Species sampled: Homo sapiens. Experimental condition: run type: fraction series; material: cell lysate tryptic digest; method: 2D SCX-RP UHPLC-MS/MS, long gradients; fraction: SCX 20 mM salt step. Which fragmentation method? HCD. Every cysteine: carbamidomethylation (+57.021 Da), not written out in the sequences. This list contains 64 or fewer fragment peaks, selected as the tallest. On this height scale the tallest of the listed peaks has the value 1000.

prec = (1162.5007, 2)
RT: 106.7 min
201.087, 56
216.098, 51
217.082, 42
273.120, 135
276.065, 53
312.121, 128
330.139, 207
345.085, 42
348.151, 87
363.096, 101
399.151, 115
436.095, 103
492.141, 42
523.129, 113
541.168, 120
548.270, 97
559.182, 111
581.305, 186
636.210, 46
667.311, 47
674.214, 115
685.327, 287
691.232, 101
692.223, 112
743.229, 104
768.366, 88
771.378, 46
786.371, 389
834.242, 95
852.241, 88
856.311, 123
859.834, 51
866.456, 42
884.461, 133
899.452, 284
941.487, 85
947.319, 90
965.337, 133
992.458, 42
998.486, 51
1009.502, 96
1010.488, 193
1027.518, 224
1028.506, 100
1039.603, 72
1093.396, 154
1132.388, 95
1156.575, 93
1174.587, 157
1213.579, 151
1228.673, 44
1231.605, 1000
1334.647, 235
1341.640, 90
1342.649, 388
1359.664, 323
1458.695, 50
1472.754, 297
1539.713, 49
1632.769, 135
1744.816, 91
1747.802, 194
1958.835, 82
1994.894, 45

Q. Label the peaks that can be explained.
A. 201.09 [b2]; 216.10 [y3-H2O]; 217.08 [internal ES]; 273.12 [y4-H2O]; 276.07 [internal CD]; 312.12 [b3-H2O]; 330.14 [y5-H2O]; 345.09 [internal SCD-H2O]; 348.15 [y5]; 363.10 [internal SCD]; 399.15 [b4-H2O]; 436.10 [internal CDC]; 492.14 [internal ESCD]; 523.13 [internal SCDC]; 548.27 [y7]; 559.18 [b5-H2O]; 667.31 [y8-H2O]; 674.21 [b6-H2O]; 685.33 [y8]; 692.22 [b6]; 768.37 [y9-H2O]; 786.37 [y9]; 834.24 [b7-H2O]; 852.24 [b7]; 899.45 [y10]; 947.32 [b8-H2O]; 965.34 [b8]; 1009.50 [y11-H2O]; 1010.49 [y11-NH3]; 1027.52 [y11]; 1093.40 [b9]; 1132.39 [b10-H2O]; 1156.58 [y12-H2O]; 1174.59 [y12]; 1213.58 [y13-H2O]; 1231.61 [y13]; 1341.64 [y14-H2O]; 1342.65 [y14-NH3]; 1359.66 [y14]; 1472.75 [y15]; 1632.77 [y16]; 1747.80 [y17]; 1958.84 [b17-H2O]; 1994.89 [y19]

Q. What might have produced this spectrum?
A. EAESCDCLQGFQLTHSLGGGTG
Reliability: very strong, 99%
Alternatives: none close

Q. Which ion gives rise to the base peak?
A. The ion y13 gives the peak at m/z 1231.605; it corresponds to the last 13 residues (GFQLTHSLGGGTG), charge 1+.